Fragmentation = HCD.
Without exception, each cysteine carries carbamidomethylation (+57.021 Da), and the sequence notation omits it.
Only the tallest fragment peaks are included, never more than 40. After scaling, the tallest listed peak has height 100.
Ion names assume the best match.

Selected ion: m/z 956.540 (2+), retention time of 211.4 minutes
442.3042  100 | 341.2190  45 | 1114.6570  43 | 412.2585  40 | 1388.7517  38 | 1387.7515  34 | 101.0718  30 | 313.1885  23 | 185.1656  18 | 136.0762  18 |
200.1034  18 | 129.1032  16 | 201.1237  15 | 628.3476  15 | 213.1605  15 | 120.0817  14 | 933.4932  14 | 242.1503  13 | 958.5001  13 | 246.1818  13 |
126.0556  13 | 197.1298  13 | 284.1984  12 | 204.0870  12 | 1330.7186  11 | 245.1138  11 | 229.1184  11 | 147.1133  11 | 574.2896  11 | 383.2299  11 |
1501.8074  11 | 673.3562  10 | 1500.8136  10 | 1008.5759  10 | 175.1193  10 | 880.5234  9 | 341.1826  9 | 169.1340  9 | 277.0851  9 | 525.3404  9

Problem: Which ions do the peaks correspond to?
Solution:
mz,ion
147.1133,y1
246.1818,y2
442.3042,y4
1114.6570,y10
1330.7186,y12
1387.7515,y13
213.1605,b2
341.2190,b3
412.2585,b4
525.3404,b5
1008.5759,b10
129.1032,y1-H2O
185.1656,a2
169.1340,int. VP-CO
197.1298,int. VP
200.1034,int. QA
242.1503,int. LQ
313.1885,int. LQA
574.2896,int. PIQ[Deamidated]YA
673.3562,int. PIQ[Deamidated]YAV
101.0718,imm. Q
136.0762,imm. Y
1388.7517,y13 13C

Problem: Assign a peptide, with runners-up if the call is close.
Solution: VLQALGSEPIQ[Deamidated]YAVPVVK (0.99)

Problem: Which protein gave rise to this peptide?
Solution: Unconventional myosin-Ic (MYO1C, O00159), residues 910 to 927.

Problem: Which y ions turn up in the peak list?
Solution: y1, y2, y4, y10, y12 and y13.